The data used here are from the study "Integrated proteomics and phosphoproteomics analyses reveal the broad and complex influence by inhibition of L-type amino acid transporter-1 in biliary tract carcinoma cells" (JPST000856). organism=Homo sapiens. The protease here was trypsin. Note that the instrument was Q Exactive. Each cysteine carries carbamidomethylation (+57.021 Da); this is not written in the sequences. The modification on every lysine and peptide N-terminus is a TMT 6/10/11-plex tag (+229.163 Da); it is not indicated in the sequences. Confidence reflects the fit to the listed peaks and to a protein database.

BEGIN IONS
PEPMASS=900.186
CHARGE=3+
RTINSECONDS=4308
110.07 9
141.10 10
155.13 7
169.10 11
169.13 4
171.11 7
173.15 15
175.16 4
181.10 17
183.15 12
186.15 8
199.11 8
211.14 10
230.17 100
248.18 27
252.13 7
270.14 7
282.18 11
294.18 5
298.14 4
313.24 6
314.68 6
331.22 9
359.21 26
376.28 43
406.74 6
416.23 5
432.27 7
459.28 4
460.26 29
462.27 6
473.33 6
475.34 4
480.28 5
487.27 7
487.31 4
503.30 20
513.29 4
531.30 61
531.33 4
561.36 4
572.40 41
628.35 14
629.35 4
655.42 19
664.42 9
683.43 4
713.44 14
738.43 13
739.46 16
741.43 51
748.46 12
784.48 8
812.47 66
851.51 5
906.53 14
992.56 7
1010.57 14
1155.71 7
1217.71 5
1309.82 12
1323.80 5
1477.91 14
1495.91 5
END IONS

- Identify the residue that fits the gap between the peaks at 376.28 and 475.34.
  Taking the difference yields 99.06, in agreement with valine (V), residue mass 99.07.

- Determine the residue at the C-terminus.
  Lysine (K).

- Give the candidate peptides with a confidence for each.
  ETAPLAPTIPAPAEKT(+79.97)PVK (confident)

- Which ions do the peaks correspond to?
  {"141.10": "internal-AP-CO", "169.10": "internal-AP", "171.11": "internal-PT-CO", "181.10": "internal-PT-H2O", "183.15": "internal-PL-CO", "199.11": "internal-PT", "211.14": "internal-PL", "230.17": "whole tag", "252.13": "internal-TAP-H2O", "270.14": "internal-TAP", "282.18": "internal-APL", "298.14": "internal-PAE", "331.22": "a1", "359.21": "b1", "376.28": "y1", "432.27": "a2", "460.26": "b2", "475.34": "y2", "480.28": "internal-PLAPT", "487.31": "internal-EK", "503.30": "a3", "513.29": "b3-H2O", "531.30": "b3", "572.40": "y3", "628.35": "b4", "655.42": "y8-H3PO4²⁺", "713.44": "a5", "739.46": "y10-H3PO4²⁺", "741.43": "b5", "784.48": "a6", "812.47": "b6", "992.56": "b8-H2O", "1010.57": "b8", "1309.82": "y8-H3PO4", "1477.91": "y10-H3PO4"}

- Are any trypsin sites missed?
  The number of missed sites is 1: after K15.